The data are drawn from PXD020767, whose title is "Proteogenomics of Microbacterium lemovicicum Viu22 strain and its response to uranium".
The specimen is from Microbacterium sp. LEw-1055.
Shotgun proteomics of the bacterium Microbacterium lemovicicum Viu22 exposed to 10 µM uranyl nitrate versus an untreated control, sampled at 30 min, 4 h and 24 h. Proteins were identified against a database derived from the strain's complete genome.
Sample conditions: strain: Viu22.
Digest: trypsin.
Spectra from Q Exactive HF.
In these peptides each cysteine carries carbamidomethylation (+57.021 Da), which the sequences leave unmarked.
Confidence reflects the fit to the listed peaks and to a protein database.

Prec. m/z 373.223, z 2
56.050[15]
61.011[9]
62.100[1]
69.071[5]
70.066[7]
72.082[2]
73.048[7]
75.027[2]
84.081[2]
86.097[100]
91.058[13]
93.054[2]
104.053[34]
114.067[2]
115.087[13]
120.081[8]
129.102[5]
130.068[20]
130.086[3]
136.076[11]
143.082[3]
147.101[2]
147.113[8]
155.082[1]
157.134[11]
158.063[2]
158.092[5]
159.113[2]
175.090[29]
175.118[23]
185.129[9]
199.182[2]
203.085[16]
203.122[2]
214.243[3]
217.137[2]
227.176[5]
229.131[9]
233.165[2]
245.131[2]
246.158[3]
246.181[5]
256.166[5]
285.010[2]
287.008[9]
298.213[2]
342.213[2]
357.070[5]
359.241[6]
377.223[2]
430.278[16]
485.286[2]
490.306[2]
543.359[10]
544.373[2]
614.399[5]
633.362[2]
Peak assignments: 175.12 -> y1 +R | 246.16 -> y2 +A | 359.24 -> y3 +I | 430.28 -> y4 +A | 543.36 -> y5 +I | 614.40 -> y6 +A | 203.09 -> b2 +MA | 158.09 -> y1-NH3 | 229.13 -> y2-NH3 | 342.21 -> y3-NH3 | 175.09 -> a2 | 157.13 -> internal AI-CO | 185.13 -> internal AI | 256.17 -> internal AIA | 298.21 -> internal IAI | 86.10 -> immonium L/I | 104.05 -> immonium M
Rank 1: MAIAIAR, 99%
PTMs: none
Molecular formula: C32H60N10O8S
Theoretical neutral mass: 744.4316 Da
Backbone bonds with an ion: 6 of 6
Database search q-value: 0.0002